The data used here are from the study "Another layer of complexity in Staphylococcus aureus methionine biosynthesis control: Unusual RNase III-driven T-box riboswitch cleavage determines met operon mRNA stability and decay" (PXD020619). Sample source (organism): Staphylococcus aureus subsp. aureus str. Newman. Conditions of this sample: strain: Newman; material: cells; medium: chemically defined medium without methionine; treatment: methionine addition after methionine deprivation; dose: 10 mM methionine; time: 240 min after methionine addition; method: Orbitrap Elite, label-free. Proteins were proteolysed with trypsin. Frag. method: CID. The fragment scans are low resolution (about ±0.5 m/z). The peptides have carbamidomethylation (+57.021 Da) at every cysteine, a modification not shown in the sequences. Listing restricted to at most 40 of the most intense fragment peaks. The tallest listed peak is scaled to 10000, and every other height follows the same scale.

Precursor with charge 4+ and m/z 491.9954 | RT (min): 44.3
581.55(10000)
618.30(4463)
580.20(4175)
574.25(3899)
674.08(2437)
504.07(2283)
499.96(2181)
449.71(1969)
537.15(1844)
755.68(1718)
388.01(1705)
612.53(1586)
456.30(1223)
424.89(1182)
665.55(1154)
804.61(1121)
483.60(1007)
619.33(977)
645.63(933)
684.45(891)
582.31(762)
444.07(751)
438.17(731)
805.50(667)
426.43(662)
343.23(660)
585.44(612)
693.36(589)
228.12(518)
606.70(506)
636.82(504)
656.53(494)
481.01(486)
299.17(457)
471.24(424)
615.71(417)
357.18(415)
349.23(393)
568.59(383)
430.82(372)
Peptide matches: {"INEVYGQYFNEHKPAR": "99%"}
Chemical formula: C89H129N25O26
Precursor mass error: -0.8 ppm
Matched intensity: 74%
Bonds covered: 12 of 15
Source protein: Uncharacterized protein (NWMN_0460, A0A0H3K748)
Protein's organism: Staphylococcus aureus
Neutral mass: 1963.952 Da
Assigned peaks: y3 (343.23) | b3 (357.18) | y9+++ (388.01) | y7++ (426.43) | y11+++ (449.71) | b4 (456.30) | y4 (471.24) | y8++ (499.96) | y12+++ (504.07) | y13+++ (537.15) | b14+++ (574.25) | y14+++ (580.20) | y9++ (581.55) | y15+++ (618.30) | y10++ (645.63) | y11++ (674.08) | y12++ (755.68) | b7 (804.61) | b7 iso1 (805.50)